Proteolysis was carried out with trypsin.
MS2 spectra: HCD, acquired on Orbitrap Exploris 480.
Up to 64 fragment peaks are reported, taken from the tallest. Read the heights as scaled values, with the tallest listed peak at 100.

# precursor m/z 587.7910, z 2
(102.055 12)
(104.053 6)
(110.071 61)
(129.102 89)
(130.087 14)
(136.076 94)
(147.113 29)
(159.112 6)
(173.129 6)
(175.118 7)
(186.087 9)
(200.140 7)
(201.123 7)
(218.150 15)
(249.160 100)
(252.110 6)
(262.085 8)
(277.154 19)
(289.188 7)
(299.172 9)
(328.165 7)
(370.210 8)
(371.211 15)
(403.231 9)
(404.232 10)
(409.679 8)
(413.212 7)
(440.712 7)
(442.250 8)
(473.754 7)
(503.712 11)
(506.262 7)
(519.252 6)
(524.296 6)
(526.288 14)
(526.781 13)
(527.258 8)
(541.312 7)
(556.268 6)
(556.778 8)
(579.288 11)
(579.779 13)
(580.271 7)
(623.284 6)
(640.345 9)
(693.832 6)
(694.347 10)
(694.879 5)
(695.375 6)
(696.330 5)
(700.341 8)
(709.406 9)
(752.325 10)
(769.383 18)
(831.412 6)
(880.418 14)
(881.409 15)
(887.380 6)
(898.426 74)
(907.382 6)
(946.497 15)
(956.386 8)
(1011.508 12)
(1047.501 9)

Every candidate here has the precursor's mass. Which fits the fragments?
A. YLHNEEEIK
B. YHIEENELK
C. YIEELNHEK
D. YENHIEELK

C: YIEELNHEK. In terms of matched b and y ions, the counts are 5 for A, 3 for B, 9 for C and 3 for D.

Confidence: very high
Fragment assignments:
  102.055 immonium E
  110.071 immonium H
  129.102 y1-H2O
  130.087 y1-NH3
  136.076 immonium Y
  147.113 y1
  249.160 a2
  252.110 int(NH)
  277.154 b2
  413.212 y3
  440.712 y7-H2O++
  506.262 y8++
  527.258 y4
  640.345 y5
  769.383 y6
  880.418 y7-H2O
  881.409 b7-H2O
  898.426 y7
  1011.508 y8